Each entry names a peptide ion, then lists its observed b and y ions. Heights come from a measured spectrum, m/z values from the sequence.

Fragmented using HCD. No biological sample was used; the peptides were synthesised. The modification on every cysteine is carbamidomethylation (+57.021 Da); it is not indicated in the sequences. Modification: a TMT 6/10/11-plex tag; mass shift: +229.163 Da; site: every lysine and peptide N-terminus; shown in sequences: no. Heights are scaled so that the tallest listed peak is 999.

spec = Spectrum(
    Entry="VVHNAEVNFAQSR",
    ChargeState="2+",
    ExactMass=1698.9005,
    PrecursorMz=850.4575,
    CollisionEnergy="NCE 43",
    m_z=[1371.68,1272.61,1135.55,1021.51,879.49,821.43,750.45,722.36,679.41,608.32,565.37,546.80,489.78,461.25,440.25,428.31,390.21,329.24,262.15,175.12],
    rel_int=[110,140,120,170,70,230,70,90,60,70,160,60,80,70,290,480,50,999,80,250],
    label=["y12","y11","y10","y9","b6","y7","b5","y6","b4","y5","b3","b8²⁺","b7²⁺","y4","b6²⁺","b2","y3","b1","y2","y1"]
)

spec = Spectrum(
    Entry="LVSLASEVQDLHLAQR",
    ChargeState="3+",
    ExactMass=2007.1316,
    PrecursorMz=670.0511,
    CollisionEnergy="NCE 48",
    m_z=[1079.60,1028.62,980.53,929.55,853.49,852.47,800.51,737.44,713.48,642.44,624.36,529.35,487.30,442.32,374.21,343.25,312.68,303.18,175.12],
    rel_int=[30,30,70,140,30,130,180,230,480,589,160,999,370,549,290,599,70,70,410],
    label=["y9","b8","y8","b7","b14²⁺","y7","b6","y6","b5","b4","y5","b3","y4","b2","y3","b1","y5²⁺","y2","y1"]
)

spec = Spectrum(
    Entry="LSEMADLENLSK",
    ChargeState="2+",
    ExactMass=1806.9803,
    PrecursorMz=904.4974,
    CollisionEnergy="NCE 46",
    m_z=[1232.60,1118.56,1047.59,989.52,932.56,876.43,819.48,761.41,690.37,576.39,559.33,463.31,430.29,376.28,343.25],
    rel_int=[50,90,20,110,50,989,60,180,340,140,999,410,529,380,739],
    label=["b9","b8","y7","b7","y6","b6","y5","b5","b4","y3","b3","y2","b2","y1","b1"]
)

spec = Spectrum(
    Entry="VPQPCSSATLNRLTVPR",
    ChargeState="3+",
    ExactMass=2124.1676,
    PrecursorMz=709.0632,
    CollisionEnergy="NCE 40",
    m_z=[1056.53,898.98,877.97,850.45,811.43,786.42,737.89,657.88,614.36,585.37,570.85,554.35,535.33,484.80,472.29,426.29,371.24,329.24,272.17,175.12],
    rel_int=[30,739,70,90,40,509,60,50,40,120,30,519,30,30,90,40,60,999,280,250],
    label=["b8","y16²⁺","b14²⁺","y15²⁺","b5","y14²⁺","y13²⁺","y12²⁺","y11²⁺","y5","y10²⁺","b3","y9²⁺","y8²⁺","y4","b2","y3","b1","y2","y1"]
)

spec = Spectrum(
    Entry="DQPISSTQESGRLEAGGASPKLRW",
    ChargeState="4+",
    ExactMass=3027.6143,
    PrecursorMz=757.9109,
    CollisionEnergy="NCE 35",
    m_z=[1278.69,1173.62,958.50,895.48,890.15,879.45,852.80,852.45,770.42,700.90,683.39,636.37,605.35,600.86,473.26,464.80,345.20],
    rel_int=[166,166,500,83,250,83,416,83,166,166,250,333,416,83,999,166,749],
    label=["y22²⁺","y20²⁺","b7","y23³⁺","b22³⁺","b14²⁺","y22³⁺","b21³⁺","b5","y11²⁺","b4","y10²⁺","y15³⁺","y9²⁺","b2","y5²⁺","b1"]
)

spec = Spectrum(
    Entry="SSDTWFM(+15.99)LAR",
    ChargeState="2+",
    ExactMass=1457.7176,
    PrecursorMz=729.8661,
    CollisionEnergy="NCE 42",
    m_z=[1100.49,953.46,806.39,620.31,519.26,404.23,359.24,317.20,246.16,175.12],
    rel_int=[20,230,609,739,999,120,190,220,140,959],
    label=["b7","b6","b5","b4","b3","b2","y3","b1","y2","y1"]
)